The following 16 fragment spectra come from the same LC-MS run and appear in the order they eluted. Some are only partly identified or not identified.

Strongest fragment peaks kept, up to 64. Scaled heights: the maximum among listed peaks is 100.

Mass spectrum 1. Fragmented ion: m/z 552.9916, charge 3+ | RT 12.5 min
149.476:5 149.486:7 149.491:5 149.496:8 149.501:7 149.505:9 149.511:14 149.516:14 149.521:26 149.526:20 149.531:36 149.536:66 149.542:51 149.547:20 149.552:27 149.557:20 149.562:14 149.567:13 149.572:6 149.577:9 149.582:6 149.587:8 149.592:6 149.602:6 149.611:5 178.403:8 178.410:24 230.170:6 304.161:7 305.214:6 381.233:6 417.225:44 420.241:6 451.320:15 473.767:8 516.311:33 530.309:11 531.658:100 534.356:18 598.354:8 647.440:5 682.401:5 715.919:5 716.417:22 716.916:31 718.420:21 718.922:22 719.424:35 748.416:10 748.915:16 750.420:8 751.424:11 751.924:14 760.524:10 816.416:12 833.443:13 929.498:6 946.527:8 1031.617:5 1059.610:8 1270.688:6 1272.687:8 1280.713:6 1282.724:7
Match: [+304.2071]-RQEDLIM[+15.9949]K[+304.2071]
How sure: confident
Next best: -
Error: +0.2 ppm
Backbone bonds with an ion: 5 of 7
Ions assigned: whole tag (305.214); b4++ (417.225); y1 (451.320); b5++ (473.767); b6++ (530.309); precursor-CH4SO+++ (531.658); y2-CH4SO (534.356); y2 (598.354); y3-CH4SO (647.440); b3 (718.420); y4-CH4SO (760.524); b4-NH3 (816.416); b4 (833.443); b5-NH3 (929.498); b5 (946.527); a6 (1031.617); b6 (1059.610)

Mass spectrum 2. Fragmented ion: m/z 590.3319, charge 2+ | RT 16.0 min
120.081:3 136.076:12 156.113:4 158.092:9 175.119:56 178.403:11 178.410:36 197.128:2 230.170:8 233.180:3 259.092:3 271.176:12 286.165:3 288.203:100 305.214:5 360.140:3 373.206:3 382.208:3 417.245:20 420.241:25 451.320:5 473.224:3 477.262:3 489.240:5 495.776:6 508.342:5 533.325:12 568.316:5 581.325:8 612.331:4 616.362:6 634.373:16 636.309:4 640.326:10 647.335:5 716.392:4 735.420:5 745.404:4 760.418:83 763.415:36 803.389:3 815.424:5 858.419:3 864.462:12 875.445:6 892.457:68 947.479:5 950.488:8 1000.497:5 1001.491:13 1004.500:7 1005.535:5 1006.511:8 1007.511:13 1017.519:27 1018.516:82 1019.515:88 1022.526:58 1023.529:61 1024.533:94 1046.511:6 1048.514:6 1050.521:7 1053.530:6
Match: [+304.2071]-DLTEEIR
How sure: confident
Next best: -
Error: +2.1 ppm
Backbone bonds with an ion: 6 of 6
Ions assigned: y1-NH3 (158.092); y1 (175.119); int EE (259.092); y2-NH3 (271.176); y2 (288.203); whole tag (305.214); int TEE (360.140); y3 (417.245); b1 (420.241); int LTEE (473.224); b2 (533.325); precursor-H2O++ (581.325); b3-H2O (616.362); b3 (634.373); y5 (647.335); a4 (735.420); b4-H2O (745.404); y6 (760.418); b4 (763.415); a5 (864.462); b5 (892.457); b6 (1005.535)

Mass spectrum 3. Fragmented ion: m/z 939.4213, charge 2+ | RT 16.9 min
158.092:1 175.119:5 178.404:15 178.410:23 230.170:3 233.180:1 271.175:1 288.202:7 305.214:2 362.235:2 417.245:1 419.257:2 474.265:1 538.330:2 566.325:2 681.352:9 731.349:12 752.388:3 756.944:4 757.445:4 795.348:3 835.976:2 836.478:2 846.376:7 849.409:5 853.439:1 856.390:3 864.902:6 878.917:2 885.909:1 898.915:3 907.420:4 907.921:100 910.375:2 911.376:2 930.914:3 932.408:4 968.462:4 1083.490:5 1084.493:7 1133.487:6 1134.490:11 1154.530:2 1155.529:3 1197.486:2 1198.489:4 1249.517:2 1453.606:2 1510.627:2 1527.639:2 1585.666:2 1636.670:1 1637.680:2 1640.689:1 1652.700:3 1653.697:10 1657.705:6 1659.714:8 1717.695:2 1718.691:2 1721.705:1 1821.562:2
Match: [+304.2071]-GGFDATDDAC[+57.0215]M[+15.9949]ELR
How sure: confident
Next best: -
Error: +1.3 ppm
Backbone bonds with an ion: 12 of 13
Ions assigned: y1-NH3 (158.092); y1 (175.119); y2-NH3 (271.175); y2 (288.202); whole tag (305.214); b1 (362.235); y3 (417.245); b2 (419.257); a3 (538.330); b3 (566.325); b4 (681.352); y6-CH4SO (731.349); b5 (752.388); y6 (795.348); y7-CH4SO (846.376); b6 (853.439); precursor-CH4SO++ (907.420); y7 (910.375); y7 isotope (911.376); precursor-NH3++ (930.914); b7 (968.462); b8 (1083.490); b8 isotope (1084.493); y10-CH4SO (1133.487); b9 (1154.530); y10 (1197.486)

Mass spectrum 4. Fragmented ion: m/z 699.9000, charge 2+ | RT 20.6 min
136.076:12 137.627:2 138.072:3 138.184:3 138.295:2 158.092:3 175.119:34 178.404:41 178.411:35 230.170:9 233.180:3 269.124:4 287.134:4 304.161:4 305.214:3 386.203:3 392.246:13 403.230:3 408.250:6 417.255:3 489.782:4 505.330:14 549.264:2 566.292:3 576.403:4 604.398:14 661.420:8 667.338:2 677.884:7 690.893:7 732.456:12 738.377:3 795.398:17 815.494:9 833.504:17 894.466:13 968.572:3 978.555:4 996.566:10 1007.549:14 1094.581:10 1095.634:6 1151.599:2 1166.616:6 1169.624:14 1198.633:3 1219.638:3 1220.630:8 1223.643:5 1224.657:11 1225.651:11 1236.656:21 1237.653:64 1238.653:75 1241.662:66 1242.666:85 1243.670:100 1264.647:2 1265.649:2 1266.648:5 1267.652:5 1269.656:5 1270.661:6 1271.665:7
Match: [+304.2071]-SLVGATYVER
How sure: confident
Next best: -
Error: +1.1 ppm
Backbone bonds with an ion: 9 of 9
Ions assigned: imm(Y) (136.076); y1-NH3 (158.092); y1 (175.119); y2-NH3 (287.134); y2 (304.161); whole tag (305.214); y3-NH3 (386.203); b1 (392.246); y3 (403.230); b2 (505.330); y4-NH3 (549.264); y4 (566.292); a3 (576.403); b3 (604.398); b4 (661.420); y5 (667.338); precursor-H2O++ (690.893); b5 (732.456); y6 (738.377); y7 (795.398); b6-H2O (815.494); b6 (833.504); y8 (894.466); a7 (968.572); b7-H2O (978.555); b7 (996.566); y9 (1007.549); b8 (1095.634)

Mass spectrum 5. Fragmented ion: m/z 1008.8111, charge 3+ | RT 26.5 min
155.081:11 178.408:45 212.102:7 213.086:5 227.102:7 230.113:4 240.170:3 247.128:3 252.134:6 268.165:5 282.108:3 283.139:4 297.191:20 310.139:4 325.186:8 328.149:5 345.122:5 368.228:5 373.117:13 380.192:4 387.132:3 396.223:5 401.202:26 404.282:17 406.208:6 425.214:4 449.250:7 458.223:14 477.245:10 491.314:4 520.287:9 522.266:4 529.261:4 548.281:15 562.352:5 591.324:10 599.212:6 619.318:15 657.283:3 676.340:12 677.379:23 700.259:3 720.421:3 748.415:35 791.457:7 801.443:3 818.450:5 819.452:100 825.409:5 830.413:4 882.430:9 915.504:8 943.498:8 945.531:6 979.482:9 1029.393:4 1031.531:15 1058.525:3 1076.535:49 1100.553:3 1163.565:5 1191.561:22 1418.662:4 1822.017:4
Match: [+304.2071]-VSADAAPDC[+57.0215]PETSNQTPPGPGAAAGPGID
How sure: confident
Next best: -
Error: +0.4 ppm
Backbone bonds with an ion: 16 of 28
Ions assigned: int PG (155.081); int GPG (212.102); int PD (213.086); int PE (227.102); int QT (230.113); y2 (247.128); int PPG (252.134); int PGI (268.165); int GPGA (283.139); int PET-H2O (310.139); int GPGI (325.186); int PET (328.149); int PDC[+57.0215] (373.117); int PGPGA (380.192); int C[+57.0215]PE (387.132); y4 (401.202); b1 (404.282); int PPGPG (406.208); int PGAAAG (425.214); y5 (458.223); int PPGPGA (477.245); b2 (491.314); y6 (529.261); b3 (562.352); int PDC[+57.0215]PE (599.212); int PETSNQ (657.283); b4 (677.379); int PDC[+57.0215]PET (700.259); a5 (720.421); b5 (748.415); a6 (791.457); b6-H2O (801.443); b6 (819.452); y10 (825.409); y11 (882.430); y12 (979.482); b8 (1031.531); y13-H2O (1058.525); y13 (1076.535); a9 (1163.565); b9 (1191.561)

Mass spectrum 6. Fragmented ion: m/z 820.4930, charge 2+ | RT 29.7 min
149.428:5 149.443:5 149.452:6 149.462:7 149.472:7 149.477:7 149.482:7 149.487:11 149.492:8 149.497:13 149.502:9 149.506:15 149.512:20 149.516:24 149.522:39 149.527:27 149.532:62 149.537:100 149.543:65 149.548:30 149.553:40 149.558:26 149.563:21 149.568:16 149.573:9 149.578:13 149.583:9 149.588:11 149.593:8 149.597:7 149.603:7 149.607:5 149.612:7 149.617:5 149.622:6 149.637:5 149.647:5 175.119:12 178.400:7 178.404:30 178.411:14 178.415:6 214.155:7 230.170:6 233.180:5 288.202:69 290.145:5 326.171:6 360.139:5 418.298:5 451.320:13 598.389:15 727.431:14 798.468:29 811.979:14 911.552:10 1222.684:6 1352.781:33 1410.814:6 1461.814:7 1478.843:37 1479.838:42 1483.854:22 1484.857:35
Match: [+304.2071]-LNSK[+304.2071]WDLR
How sure: probable
Next best: -
Error: +0.7 ppm
Backbone bonds with an ion: 3 of 7
Ions assigned: y1 (175.119); y2 (288.202); b1 (418.298); precursor-NH3++ (811.979); y7 (1222.684); b6 (1352.781)

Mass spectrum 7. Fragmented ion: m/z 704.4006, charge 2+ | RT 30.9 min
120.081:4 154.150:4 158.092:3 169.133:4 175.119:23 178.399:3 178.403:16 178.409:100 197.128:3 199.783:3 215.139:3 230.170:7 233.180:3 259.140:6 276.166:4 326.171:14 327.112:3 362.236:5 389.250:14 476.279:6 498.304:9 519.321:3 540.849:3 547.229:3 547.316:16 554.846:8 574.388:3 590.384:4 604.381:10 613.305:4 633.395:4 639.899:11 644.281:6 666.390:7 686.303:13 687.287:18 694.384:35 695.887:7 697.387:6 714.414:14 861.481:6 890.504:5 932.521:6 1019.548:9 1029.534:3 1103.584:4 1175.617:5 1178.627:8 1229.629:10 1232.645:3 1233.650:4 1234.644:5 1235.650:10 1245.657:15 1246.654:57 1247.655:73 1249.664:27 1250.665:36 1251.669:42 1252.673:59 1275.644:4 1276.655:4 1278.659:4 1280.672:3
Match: [+304.2071]-GNAFPVEITR
How sure: confident
Next best: -
Error: +1.7 ppm
Backbone bonds with an ion: 8 of 9
Ions assigned: imm(F) (120.081); y1-NH3 (158.092); y1 (175.119); y2-NH3 (259.140); y2 (276.166); int PVE (326.171); b1 (362.236); y3 (389.250); b2 (476.279); a3 (519.321); b3 (547.316); a4 (666.390); b4 (694.384); precursor-NH3++ (695.887); y6-NH3 (697.387); y6 (714.414); y7 (861.481); b6 (890.504); y8 (932.521); b7 (1019.548); y9-NH3 (1029.534)

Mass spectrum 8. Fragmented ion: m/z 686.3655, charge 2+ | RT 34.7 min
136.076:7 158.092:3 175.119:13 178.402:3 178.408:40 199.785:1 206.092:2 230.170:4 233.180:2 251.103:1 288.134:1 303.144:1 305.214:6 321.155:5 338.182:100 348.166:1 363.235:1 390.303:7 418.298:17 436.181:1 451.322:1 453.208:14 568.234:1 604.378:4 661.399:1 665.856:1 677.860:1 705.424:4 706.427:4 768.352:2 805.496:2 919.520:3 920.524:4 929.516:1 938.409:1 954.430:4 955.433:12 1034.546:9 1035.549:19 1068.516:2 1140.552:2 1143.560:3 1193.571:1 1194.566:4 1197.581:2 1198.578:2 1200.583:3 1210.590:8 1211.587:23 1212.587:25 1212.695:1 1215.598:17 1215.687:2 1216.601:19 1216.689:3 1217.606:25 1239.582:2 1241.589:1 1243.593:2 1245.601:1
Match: [+304.2071]-IWTVDDYR
How sure: confident
Next best: -
Error: +0.7 ppm
Backbone bonds with an ion: 7 of 7
Ions assigned: imm(Y) (136.076); y1-NH3 (158.092); y1 (175.119); int WT (288.134); whole tag (305.214); y2-NH3 (321.155); y2 (338.182); a1 (390.303); b1 (418.298); y3-NH3 (436.181); y3 (453.208); y4 (568.234); b2 (604.378); b3 (705.424); y6 (768.352); b5 (919.520); y7 (954.430); b6 (1034.546)

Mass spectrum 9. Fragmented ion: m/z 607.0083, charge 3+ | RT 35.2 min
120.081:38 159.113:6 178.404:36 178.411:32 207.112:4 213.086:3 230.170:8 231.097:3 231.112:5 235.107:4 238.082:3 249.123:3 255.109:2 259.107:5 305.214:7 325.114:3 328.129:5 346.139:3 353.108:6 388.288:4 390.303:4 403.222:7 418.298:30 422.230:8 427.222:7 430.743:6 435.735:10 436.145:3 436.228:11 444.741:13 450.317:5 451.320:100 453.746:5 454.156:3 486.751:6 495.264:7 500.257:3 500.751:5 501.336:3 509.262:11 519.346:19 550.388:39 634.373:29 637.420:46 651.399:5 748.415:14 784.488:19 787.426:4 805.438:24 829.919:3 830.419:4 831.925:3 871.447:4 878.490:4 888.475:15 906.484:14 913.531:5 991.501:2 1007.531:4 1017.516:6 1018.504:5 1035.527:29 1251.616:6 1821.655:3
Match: [+304.2071]-LTDNGTEFSVK[+304.2071]
How sure: confident
Next best: -
Error: +0.6 ppm
Backbone bonds with an ion: 10 of 10
Ions assigned: imm(F) (120.081); int FS-CO (207.112); int TE-H2O (213.086); int TE (231.097); int FS (235.107); whole tag (305.214); a1 (390.303); b1 (418.298); y1 (451.320); b2-H2O (501.336); b2 (519.346); y2 (550.388); b3 (634.373); y3 (637.420); b4 (748.415); y4 (784.488); b5-H2O (787.426); b5 (805.438); a6 (878.490); b6-H2O (888.475); b6 (906.484); y5 (913.531); a7 (1007.531); b7-H2O (1017.516); b7-NH3 (1018.504); b7 (1035.527); b9-H2O (1251.616)

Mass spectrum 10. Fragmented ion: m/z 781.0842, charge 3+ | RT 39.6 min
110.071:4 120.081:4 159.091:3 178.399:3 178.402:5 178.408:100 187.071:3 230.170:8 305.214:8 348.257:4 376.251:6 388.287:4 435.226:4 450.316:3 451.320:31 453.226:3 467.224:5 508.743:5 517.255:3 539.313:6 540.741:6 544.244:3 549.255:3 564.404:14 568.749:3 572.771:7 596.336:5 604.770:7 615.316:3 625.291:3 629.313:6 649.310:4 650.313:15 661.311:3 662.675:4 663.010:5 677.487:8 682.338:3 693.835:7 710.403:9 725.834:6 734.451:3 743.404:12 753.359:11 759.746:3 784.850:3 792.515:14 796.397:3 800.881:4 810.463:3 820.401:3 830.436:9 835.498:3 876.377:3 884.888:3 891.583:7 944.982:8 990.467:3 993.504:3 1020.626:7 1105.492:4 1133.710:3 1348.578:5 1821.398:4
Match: [+304.2071]-ETM[+15.9949]HNM[+15.9949]QLEVDLLK[+304.2071]
How sure: confident
Next best: -
Error: -0.3 ppm
Backbone bonds with an ion: 10 of 13
Ions assigned: imm(H) (110.071); whole tag (305.214); y1 (451.320); b5++ (467.224); b6++ (540.741); y2 (564.404); b7++ (604.770); b8++ (661.311); y3 (677.487); b3 (682.338); b9++ (725.834); precursor-CH4SO+++ (759.746); y4 (792.515); y5 (891.583); y6 (1020.626); y7 (1133.710)

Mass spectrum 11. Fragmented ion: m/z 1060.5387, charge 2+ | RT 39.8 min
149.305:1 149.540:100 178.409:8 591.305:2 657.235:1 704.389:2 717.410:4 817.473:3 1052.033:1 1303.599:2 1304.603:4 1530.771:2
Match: [+304.2071]-NGDLLPTTEEAEELER
How sure: possible
Next best: -
Ions assigned: b3 (591.305); b4 (704.389); b5 (817.473); precursor-NH3++ (1052.033); y11 (1303.599)

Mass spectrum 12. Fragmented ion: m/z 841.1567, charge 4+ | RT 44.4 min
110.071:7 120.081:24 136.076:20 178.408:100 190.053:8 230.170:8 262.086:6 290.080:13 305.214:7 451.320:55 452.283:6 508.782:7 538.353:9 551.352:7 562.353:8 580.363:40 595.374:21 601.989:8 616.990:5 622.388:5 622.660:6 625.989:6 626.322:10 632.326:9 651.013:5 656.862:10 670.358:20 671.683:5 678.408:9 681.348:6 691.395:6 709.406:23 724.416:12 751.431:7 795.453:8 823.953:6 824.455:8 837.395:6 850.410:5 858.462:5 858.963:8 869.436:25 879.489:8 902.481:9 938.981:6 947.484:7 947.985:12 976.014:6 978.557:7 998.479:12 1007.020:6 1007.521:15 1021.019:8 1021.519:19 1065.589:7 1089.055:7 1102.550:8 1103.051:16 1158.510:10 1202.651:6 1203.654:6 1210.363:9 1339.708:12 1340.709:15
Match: [+304.2071]-FVAEQVSHHPPISC[+57.0215]FYC[+57.0215]EC[+57.0215]EEK[+304.2071]
How sure: confident
Next best: -
Error: +3.4 ppm
Backbone bonds with an ion: 18 of 21
Ions assigned: imm(H) (110.071); imm(F) (120.081); imm(Y) (136.076); int C[+57.0215]E-CO (262.086); int C[+57.0215]E (290.080); whole tag (305.214); y1 (451.320); b1 (452.283); b2 (551.352); y2-H2O (562.353); y2 (580.363); b3 (622.388); b9++ (670.358); y3-H2O (691.395); y3 (709.406); b4 (751.431); b12++ (823.953); b12++ isotope (824.455); b13-H2O++ (858.462); b13-NH3++ (858.963); y4 (869.436); b5 (879.489); b14++ (947.484); b14++ isotope (947.985); b6 (978.557); y5 (998.479); b15++ (1021.019); b7 (1065.589); b16++ (1102.550); b16++ isotope (1103.051); y6 (1158.510); b8 (1202.651); b8 isotope (1203.654); b9 (1339.708); b9 isotope (1340.709)

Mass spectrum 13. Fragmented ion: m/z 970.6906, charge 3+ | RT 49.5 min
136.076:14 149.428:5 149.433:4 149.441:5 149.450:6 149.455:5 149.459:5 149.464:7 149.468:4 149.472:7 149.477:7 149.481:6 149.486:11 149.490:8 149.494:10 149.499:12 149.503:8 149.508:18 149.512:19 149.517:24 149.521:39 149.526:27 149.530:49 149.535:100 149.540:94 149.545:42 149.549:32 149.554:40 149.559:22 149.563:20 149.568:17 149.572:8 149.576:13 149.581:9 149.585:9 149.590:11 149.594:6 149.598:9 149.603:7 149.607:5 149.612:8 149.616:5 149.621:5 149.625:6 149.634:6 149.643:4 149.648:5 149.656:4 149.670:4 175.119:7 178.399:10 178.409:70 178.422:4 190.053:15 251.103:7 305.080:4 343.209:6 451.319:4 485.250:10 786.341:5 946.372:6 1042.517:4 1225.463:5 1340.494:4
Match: [+42.0106]-M[+15.9949]DYDSYQHYFYDYDC[+57.0215]GEDFYR
How sure: probable
Next best: -
Error: -1.2 ppm
Backbone bonds with an ion: 6 of 20
Ions assigned: imm(Y) (136.076); y1 (175.119); b1 (190.053); b2 (305.080); y3 (485.250); y6 (786.341); y7 (946.372)

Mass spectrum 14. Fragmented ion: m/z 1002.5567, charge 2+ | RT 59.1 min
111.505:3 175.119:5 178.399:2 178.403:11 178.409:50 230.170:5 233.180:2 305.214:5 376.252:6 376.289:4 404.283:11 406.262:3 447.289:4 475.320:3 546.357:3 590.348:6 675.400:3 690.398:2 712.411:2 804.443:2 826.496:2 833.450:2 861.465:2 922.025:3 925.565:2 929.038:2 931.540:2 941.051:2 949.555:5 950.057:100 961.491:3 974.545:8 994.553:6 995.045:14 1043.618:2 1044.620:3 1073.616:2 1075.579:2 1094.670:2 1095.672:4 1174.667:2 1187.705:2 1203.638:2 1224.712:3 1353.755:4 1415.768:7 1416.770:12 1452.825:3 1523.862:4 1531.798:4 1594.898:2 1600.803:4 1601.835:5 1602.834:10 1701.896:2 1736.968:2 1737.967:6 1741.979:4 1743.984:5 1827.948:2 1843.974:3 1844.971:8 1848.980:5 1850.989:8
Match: [+304.2071]-VADNQELQLSNLLSR
How sure: probable
Next best: -
Error: +0.8 ppm
Backbone bonds with an ion: 5 of 14
Ions assigned: y1 (175.119); whole tag (305.214); a1 (376.289); b1 (404.283); b2 (475.320); b3 (590.348); b6 (961.491); y9 (1043.618)

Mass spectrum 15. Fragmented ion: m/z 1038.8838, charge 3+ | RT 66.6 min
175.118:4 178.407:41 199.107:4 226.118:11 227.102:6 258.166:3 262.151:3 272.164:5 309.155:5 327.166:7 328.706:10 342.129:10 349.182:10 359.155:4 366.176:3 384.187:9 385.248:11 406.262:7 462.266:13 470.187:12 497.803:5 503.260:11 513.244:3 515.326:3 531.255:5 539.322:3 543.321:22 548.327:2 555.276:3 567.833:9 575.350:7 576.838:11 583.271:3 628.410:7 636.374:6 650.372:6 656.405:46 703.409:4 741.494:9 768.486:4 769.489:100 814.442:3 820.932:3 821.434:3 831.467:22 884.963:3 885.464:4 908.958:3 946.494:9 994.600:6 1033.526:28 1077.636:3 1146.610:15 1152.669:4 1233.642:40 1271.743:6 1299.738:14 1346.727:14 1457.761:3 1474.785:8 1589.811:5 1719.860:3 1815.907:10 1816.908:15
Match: [+304.2071]-THLLPQTGFPEDQLSLSDQQILSSR
How sure: confident
Next best: -
Error: -0.7 ppm
Backbone bonds with an ion: 22 of 24
Ions assigned: y1 (175.118); int PE-CO (199.107); int PQ (226.118); int PE (227.102); y2 (262.151); b2++ (272.164); int PQT-H2O (309.155); int PQT (327.166); b3++ (328.706); int PED (342.129); y3 (349.182); int PQTG (384.187); b4++ (385.248); b1 (406.262); y4 (462.266); int PEDQ (470.187); b6++ (497.803); a2 (515.326); int PQTGF (531.255); b7-H2O++ (539.322); b2 (543.321); b7++ (548.327); b8-H2O++ (567.833); y5 (575.350); b8++ (576.838); int PEDQL (583.271); a3 (628.410); b9++ (650.372); b3 (656.405); y6 (703.409); a4 (741.494); b4 (769.489); y7-NH3 (814.442); b12++ (820.932); b12++ isotope (821.434); y7 (831.467); b13++ (884.963); b13++ isotope (885.464); y8 (946.494); b6 (994.600); y9 (1033.526); b7-H2O (1077.636); y10 (1146.610); b8 (1152.669); y11 (1233.642); a9 (1271.743); b9 (1299.738); y12 (1346.727); y13-NH3 (1457.761); y13 (1474.785); y14 (1589.811); y16 (1815.907); y16 isotope (1816.908)

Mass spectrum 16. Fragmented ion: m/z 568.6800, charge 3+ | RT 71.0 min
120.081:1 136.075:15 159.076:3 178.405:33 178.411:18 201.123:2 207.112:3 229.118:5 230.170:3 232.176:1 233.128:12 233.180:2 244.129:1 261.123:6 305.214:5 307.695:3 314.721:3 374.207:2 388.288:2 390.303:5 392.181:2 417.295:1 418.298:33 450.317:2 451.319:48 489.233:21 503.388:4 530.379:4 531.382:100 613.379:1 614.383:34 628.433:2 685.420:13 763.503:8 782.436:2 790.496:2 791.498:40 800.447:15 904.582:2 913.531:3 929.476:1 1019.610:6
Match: [+304.2071]-IIPYLDAYK[+304.2071]
How sure: confident
Next best: -
Error: +1.6 ppm
Backbone bonds with an ion: 8 of 8
Ions assigned: imm(Y) (136.075); int LD-CO (201.123); int LD (229.118); int PY-CO (233.128); int PY (261.123); whole tag (305.214); y2++ (307.695); int IPY (374.207); a1 (390.303); int YLD (392.181); b1 (418.298); y1 (451.319); int PYLD (489.233); a2 (503.388); b2 (531.382); y2 (614.383); b3 (628.433); y3 (685.420); a4 (763.503); y4-H2O (782.436); b4 (791.498); y4 (800.447); b5 (904.582); y5 (913.531); b6 (1019.610)

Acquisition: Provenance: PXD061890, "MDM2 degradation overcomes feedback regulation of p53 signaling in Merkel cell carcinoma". Material from Homo sapiens was analysed. Proteins were subjected to digestion with trypsin. Acquisition: HCD on Orbitrap Fusion Lumos.